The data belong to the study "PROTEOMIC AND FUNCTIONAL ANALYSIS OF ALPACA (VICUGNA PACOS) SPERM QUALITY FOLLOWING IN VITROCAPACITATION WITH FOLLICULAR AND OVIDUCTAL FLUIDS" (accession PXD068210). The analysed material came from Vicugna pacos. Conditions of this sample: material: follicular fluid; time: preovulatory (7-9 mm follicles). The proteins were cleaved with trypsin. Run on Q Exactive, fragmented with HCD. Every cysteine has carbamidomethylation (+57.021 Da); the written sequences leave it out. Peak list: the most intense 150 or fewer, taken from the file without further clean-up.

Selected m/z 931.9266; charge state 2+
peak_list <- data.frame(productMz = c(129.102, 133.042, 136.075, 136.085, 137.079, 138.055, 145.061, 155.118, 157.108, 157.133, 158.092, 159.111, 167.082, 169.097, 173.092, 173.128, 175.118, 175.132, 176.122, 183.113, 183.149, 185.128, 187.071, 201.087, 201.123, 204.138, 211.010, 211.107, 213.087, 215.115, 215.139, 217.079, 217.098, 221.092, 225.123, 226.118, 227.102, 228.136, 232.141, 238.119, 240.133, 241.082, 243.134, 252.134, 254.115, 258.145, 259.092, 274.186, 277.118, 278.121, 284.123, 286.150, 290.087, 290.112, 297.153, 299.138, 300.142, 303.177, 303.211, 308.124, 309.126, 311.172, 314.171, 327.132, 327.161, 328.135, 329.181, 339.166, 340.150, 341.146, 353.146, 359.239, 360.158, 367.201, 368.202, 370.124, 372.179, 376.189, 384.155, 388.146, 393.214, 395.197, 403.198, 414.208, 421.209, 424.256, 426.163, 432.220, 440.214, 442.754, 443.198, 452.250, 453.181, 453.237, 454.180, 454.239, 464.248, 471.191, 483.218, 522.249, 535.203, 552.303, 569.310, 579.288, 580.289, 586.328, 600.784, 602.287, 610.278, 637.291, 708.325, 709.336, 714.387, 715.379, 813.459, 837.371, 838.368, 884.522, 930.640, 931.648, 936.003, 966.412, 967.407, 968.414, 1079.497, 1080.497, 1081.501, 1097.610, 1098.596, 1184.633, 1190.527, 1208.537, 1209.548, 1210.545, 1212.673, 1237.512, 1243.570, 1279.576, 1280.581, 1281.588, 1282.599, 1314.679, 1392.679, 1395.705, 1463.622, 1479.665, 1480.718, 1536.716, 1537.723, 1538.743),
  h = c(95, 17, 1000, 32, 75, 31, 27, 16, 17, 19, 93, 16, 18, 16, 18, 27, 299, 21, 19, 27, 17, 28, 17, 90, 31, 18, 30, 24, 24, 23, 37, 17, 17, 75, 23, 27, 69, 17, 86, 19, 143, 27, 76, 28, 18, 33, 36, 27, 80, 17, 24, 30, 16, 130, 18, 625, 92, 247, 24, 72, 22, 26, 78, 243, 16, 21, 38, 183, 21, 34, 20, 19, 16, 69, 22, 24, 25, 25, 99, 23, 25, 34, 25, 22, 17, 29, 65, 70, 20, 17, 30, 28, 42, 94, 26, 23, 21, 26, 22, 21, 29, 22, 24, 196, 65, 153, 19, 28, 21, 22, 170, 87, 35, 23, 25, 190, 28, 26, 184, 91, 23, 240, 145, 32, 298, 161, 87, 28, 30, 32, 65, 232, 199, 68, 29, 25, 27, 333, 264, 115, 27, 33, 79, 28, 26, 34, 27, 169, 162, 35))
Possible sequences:
1. YYGSLAQ[Deamidated]LEEEFEAGR (0.99)
Mods: deamidation on Q7; Elemental formula: C83H119N19O30; Monoisotopic mass: 1861.8370 Da; Intensity explained: 70%; Bond coverage: 14 of 15; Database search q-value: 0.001; Order taken from the database: none
Marked peaks: 136.075 (immonium Y), 137.079 (immonium Y isotope), 145.061 (internal-GS), 157.108 (y(1)-H2O+), 157.133 (internal-LA-CO), 158.092 (y(1)-NH3+), 173.092 (internal-AQ[Deamidated]-CO), 173.128 (internal-SL-CO), 175.118 (y(1)+), 176.122 (y(1)+ isotope), 183.113 (internal-SL-H2O), 185.128 (internal-LA), 201.087 (internal-AQ[Deamidated]), 201.123 (internal-SL), 215.115 (y(2)-NH3+), 215.139 (internal-Q[Deamidated]L-CO), 221.092 (internal-YG), 232.141 (y(2)+), 240.133 (internal-GSL-H2O), 241.082 (internal-EE-H2O), 243.134 (internal-Q[Deamidated]L), 258.145 (internal-GSL), 259.092 (internal-EE), 277.118 (internal-EF), 278.121 (internal-EF isotope), 286.150 (y(3)-NH3+), 290.112 (internal-YGS-H2O), 299.138 (a(2)+), 300.142 (a(2)+ isotope), 303.177 (y(3)+), 308.124 (internal-YGS), 309.126 (internal-YGS isotope), 314.171 (internal-LAQ[Deamidated]), 327.132 (b(2)+), 328.135 (b(2)+ isotope), 329.181 (internal-GSLA), 384.155 (b(3)+), 414.208 (y(4)-H2O+), 421.209 (internal-YGSL), 432.220 (y(4)+), 453.181 (b(4)-H2O+), 471.191 (b(4)+), 535.203 (internal-EEEF), 579.288 (y(5)+), 580.289 (y(5)+ isotope), 637.291 (b(6)-H2O+), 708.325 (y(6)+), 837.371 (y(7)+), 838.368 (y(7)+ isotope), 966.412 (y(8)+), 1079.497 (y(9)+), 1080.497 (y(9)+ isotope), 1081.501 (y(9)+ 2nd isotope), 1190.527 (y(10)-H2O+), 1208.537 (y(10)+), 1209.548 (y(10)+ isotope), 1210.545 (y(10)+ 2nd isotope), 1279.576 (y(11)+), 1280.581 (y(11)+ isotope), 1281.588 (y(11)+ 2nd isotope), 1282.599 (y(11)+ 3rd isotope), 1536.716 (y(14)+), 1537.723 (y(14)+ isotope)